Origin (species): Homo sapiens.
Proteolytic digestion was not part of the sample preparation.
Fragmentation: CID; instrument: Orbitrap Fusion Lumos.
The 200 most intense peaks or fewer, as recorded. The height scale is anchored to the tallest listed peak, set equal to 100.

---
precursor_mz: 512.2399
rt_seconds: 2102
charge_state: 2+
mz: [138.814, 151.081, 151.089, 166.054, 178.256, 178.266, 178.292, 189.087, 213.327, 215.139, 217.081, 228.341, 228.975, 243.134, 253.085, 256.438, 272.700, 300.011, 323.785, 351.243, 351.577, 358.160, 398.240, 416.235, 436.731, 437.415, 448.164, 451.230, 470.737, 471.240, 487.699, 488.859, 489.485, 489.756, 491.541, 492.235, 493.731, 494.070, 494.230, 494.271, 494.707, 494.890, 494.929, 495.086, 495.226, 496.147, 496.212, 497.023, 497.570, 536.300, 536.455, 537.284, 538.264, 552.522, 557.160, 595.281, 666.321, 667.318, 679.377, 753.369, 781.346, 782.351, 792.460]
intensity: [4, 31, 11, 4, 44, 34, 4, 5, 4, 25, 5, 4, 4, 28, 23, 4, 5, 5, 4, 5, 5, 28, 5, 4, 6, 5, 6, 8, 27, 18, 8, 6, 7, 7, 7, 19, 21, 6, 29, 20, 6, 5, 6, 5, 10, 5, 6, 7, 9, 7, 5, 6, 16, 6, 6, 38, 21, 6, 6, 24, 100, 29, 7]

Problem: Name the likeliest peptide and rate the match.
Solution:
1) LEDAGSREF, probability 0.99

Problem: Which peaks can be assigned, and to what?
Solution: 215.139 [a(2)], 243.134 [b(2)], 358.160 [b(3)], 451.230 [y(3)], 538.264 [y(4)], 595.281 [y(5)], 666.321 [y(6)], 667.318 [y(6) iso1], 781.346 [y(7)], 782.351 [y(7) iso1]

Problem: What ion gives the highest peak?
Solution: Ion y(7) is the peak at m/z 781.346: the last 7 residues (DAGSREF), charge 1+.

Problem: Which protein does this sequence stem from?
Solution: Basement membrane-specific heparan sulfate proteoglycan core protein (HSPG2, P98160), residues 100 to 108.